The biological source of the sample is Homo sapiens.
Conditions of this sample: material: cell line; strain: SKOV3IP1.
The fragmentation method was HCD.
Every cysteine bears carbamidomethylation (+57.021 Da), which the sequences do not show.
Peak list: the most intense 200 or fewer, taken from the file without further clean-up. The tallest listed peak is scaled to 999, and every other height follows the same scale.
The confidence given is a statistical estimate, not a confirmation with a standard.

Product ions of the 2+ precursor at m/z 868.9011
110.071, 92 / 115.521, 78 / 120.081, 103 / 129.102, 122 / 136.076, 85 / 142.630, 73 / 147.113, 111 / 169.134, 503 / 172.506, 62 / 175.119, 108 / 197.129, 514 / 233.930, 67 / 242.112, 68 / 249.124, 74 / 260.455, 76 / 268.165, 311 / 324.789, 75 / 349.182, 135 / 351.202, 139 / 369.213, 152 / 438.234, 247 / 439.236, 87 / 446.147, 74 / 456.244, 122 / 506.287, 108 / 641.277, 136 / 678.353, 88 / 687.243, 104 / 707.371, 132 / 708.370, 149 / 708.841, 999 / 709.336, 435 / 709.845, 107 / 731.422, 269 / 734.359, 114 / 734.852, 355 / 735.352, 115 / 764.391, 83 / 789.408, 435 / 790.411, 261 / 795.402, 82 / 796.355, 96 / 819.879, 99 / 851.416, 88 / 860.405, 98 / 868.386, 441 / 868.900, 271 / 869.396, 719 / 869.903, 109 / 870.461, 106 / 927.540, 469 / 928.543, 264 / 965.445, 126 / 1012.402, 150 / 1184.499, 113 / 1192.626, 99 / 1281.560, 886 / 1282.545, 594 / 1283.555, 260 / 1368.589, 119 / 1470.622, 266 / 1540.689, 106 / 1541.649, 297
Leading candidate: PVATSPTATDSTSGDSSR (confidence 99%)
Chemical formula: C68H113N21O32
Theoretical neutral mass: 1735.7861 Da
Matched intensity: 33%
Backbone bonds with an ion: 9 of 17
From protein: UV excision repair protein RAD23 homolog B (RAD23B, P54727)
Residues: 156-173
Species: Homo sapiens
Precursor neutral mass: 1735.788 Da
Stretches of unproven order: P1-V2, T7-A8, T9-D10, S11-D15
Annotated peaks: 169.134 is a2, 175.119 is y1, 197.129 is b2, 268.165 is b3, 349.182 is y3, 351.202 is b4-H2O, 369.213 is b4, 438.234 is b5-H2O, 439.236 is b5-H2O M+1, 456.244 is b5, 641.277 is y13^2, 707.371 is b8-H2O, 796.355 is y8, 868.900 is parent^2, 1012.402 is y10, 1184.499 is y12, 1281.560 is y13, 1368.589 is y14, 1540.689 is y16